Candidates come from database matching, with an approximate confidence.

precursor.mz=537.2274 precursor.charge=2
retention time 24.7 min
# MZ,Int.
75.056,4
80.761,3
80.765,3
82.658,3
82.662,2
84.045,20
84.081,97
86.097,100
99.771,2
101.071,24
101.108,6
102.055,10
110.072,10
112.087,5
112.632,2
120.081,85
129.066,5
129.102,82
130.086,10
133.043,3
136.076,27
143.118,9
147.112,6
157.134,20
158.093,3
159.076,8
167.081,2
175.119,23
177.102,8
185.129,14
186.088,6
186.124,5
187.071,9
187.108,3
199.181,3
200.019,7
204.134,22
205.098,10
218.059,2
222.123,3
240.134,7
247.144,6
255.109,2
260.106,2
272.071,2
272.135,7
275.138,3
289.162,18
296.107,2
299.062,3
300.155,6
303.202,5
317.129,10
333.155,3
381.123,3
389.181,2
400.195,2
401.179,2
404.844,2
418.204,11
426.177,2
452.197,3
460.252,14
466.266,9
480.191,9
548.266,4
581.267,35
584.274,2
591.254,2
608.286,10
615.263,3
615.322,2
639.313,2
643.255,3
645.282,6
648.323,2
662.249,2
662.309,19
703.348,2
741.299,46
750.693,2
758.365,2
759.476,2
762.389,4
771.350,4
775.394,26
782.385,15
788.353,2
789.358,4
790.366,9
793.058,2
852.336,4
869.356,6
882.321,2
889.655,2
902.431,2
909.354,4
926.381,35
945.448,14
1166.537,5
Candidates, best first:
#1 FGQC[+57.0215]YENR | 99%
Mods: carbamidomethylation on C4
Error: +0.6 ppm
Intensity explained: 36%
Observed mass: 1072.440 Da
Order not shown by the fragments: none
Peak identities: {"84.05": "imm(E-H2O)", "101.07": "imm(Q)", "102.06": "imm(E)", "112.09": "imm(R-NH3)", "120.08": "imm(F)", "133.04": "imm(C(cam))", "136.08": "imm(Y)", "158.09": "y1-NH3", "175.12": "y1", "177.10": "a2", "205.10": "b2", "272.14": "y2-NH3", "289.16": "y2", "333.16": "b3", "400.20": "y3-H2O", "401.18": "y3-NH3", "418.20": "y3", "426.18": "y6-H2O(2+)", "581.27": "y4", "741.30": "y5", "852.34": "y6-NH3", "869.36": "y6", "909.35": "y7-NH3", "926.38": "y7"}
Likely co-fragmented peptide: KYGC[+57.0215]VYVGK (2+, m/z 537.28): y1 147.11, y2 204.13, y3 303.20, y4 466.27, b5 608.29, b6 771.35, y7 782.39, y8 945.45

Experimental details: Sample from Schistosoma mansoni. Sample conditions: material: esophageal fragment; time: adult, 45 days after mouse infection. Digestion enzyme: trypsin.